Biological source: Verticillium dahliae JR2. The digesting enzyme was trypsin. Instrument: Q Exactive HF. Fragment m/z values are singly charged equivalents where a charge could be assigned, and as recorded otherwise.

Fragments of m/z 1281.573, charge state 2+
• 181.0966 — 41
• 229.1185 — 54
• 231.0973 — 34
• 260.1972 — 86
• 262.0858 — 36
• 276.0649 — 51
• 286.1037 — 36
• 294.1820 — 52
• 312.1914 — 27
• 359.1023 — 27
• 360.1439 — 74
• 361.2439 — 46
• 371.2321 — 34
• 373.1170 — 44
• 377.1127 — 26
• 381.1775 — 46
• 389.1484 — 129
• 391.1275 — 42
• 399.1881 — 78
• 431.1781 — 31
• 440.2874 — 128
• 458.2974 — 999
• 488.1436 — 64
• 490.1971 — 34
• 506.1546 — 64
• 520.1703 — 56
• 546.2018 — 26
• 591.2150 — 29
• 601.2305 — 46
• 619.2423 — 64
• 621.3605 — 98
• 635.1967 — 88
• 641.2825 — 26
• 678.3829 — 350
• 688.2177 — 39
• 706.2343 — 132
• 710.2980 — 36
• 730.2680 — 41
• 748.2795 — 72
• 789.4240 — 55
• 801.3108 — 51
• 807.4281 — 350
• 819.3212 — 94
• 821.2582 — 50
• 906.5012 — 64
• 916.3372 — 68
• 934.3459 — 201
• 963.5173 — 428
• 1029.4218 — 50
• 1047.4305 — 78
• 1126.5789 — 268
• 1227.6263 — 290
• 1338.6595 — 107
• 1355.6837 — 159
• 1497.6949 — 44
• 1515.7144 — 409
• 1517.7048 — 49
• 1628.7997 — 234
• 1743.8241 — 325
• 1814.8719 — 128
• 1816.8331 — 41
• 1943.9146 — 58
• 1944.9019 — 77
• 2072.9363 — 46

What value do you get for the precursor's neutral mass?
2561.131 Da; that is (m/z − 1.00728) times 2.

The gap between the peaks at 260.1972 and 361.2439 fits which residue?
The gap equals 101.0467 and corresponds to threonine (T), which has a residue mass of 101.0477.

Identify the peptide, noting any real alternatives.
IDC(cam)TEEADLC(cam)QTYGVEGYPTLK - 0.99

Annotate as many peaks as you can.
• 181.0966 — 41 ?
• 229.1185 — 54 b2
• 231.0973 — 34 int TE
• 260.1972 — 86 y2
• 262.0858 — 36 int C(cam)T
• 276.0649 — 51 int DC(cam)
• 286.1037 — 36 ?
• 294.1820 — 52 int PTL-H2O
• 312.1914 — 27 int PTL
• 359.1023 — 27 int DC(cam)T-H2O
• 360.1439 — 74 ?
• 361.2439 — 46 y3
• 371.2321 — 34 ?
• 373.1170 — 44 int C(cam)TE-H2O
• 377.1127 — 26 int DC(cam)T
• 381.1775 — 46 ?
• 389.1484 — 129 b3
• 391.1275 — 42 int C(cam)TE
• 399.1881 — 78 ?
• 431.1781 — 31 int TEEA
• 440.2874 — 128 y4-H2O
• 458.2974 — 999 y4
• 488.1436 — 64 ?
• 490.1971 — 34 b4
• 506.1546 — 64 int DC(cam)TE
• 520.1703 — 56 int C(cam)TEE
• 546.2018 — 26 ?
• 591.2150 — 29 ?
• 601.2305 — 46 b5-H2O
• 619.2423 — 64 b5
• 621.3605 — 98 y5
• 635.1967 — 88 ?
• 641.2825 — 26 ?
• 678.3829 — 350 y6
• 688.2177 — 39 ?
• 706.2343 — 132 ?
• 710.2980 — 36 ?
• 730.2680 — 41 b6-H2O
• 748.2795 — 72 b6
• 789.4240 — 55 ?
• 801.3108 — 51 b7-H2O
• 807.4281 — 350 y7
• 819.3212 — 94 b7
• 821.2582 — 50 ?
• 906.5012 — 64 y8
• 916.3372 — 68 b8-H2O
• 934.3459 — 201 b8
• 963.5173 — 428 y9
• 1029.4218 — 50 b9-H2O
• 1047.4305 — 78 b9
• 1126.5789 — 268 y10
• 1227.6263 — 290 y11
• 1338.6595 — 107 y12-NH3
• 1355.6837 — 159 y12
• 1497.6949 — 44 y13-H2O
• 1515.7144 — 409 y13
• 1517.7048 — 49 ?
• 1628.7997 — 234 y14
• 1743.8241 — 325 y15
• 1814.8719 — 128 y16
• 1816.8331 — 41 ?
• 1943.9146 — 58 y17
• 1944.9019 — 77 y17 isotope
• 2072.9363 — 46 y18

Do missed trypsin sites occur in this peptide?
No, none.